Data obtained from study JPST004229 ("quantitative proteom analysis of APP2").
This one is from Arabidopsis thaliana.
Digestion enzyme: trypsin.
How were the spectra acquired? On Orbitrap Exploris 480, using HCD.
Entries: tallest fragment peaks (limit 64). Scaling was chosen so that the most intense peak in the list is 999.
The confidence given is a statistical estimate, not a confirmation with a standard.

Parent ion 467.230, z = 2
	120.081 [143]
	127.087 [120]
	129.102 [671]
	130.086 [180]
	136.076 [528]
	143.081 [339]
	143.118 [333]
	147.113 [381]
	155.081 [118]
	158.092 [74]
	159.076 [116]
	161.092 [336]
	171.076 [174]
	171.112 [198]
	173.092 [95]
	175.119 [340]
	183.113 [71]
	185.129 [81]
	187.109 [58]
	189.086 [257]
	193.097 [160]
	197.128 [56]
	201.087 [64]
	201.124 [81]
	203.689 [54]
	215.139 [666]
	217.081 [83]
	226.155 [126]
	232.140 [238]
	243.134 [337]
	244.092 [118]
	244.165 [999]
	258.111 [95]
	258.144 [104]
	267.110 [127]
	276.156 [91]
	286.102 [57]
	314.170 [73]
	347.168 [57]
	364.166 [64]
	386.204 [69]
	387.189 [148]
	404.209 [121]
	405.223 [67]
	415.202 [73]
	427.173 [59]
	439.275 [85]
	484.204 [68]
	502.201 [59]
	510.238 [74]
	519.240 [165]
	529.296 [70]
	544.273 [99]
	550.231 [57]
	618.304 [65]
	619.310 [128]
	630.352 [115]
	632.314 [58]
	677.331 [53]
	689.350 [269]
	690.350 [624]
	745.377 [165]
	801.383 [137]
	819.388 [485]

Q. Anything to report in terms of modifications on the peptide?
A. No modification to report.

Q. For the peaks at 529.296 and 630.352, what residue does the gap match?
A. The separation is 101.056, consistent with threonine (T) at residue mass 101.048.

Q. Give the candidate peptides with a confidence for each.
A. STDTGIDPK
Assignment confidence: 99%
Competing matches: nothing close

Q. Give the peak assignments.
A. 129.102 [y1-H2O]; 130.086 [y1-NH3]; 147.113 [y1]; 161.092 [a2]; 171.076 [b2-H2O]; 189.086 [b2]; 226.155 [y2-H2O]; 244.165 [y2]; 286.102 [b3-H2O]; 387.189 [internal DTGI]; 415.202 [y8-NH3++]; 529.296 [y5]; 630.352 [y6]; 745.377 [y7]

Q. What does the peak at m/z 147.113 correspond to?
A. Peak at m/z 147.113, assigned y1: the last residue (K), charge 1+.

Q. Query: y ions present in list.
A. y1, y2, y5, y6 and y7.